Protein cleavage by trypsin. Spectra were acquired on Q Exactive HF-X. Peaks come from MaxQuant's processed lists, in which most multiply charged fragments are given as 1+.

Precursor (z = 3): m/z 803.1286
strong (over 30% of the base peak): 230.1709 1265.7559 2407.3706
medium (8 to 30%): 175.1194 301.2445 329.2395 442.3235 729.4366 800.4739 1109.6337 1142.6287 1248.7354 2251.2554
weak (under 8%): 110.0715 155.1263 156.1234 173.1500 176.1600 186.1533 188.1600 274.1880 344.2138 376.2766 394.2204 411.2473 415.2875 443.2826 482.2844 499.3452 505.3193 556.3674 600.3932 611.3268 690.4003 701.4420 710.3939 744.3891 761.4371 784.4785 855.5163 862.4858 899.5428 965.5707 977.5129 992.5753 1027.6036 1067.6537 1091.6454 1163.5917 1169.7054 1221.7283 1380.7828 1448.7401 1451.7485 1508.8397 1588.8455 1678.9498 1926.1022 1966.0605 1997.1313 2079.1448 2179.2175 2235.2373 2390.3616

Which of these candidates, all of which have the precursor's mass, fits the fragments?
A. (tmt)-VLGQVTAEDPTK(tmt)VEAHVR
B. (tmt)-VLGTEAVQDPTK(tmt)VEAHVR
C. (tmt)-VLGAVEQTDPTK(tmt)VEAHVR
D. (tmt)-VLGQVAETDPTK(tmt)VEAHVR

Option B, (tmt)-VLGTEAVQDPTK(tmt)VEAHVR.

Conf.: 0.99
What each peak is: y9 1265.7559, parent 2407.3706, cleaved tag 230.1709, b9 1142.6287, b1 329.2395, y1 175.1194, b6 800.4739, b5 729.4366, a1 301.2445, b2 442.3235, y9-NH3 1248.7354, b7 899.5428, y4 482.2844, y17 2079.1448, imm H 110.0715, y10 1380.7828, b4 600.3932, b3 499.3452, b14 1926.1022, y16 1966.0605, b15 1997.1313, internal PTK(tmt)VE 784.4785, y11 1508.8397, y13 1678.9498, y5 611.3268, y2 274.1880, b8 1027.6036, y6 710.3939, y7 1067.6537, internal PTK(tmt)VEA 855.5163, a5 701.4420, y3 411.2473, internal PTK(tmt) 556.3674, y3-NH3 394.2204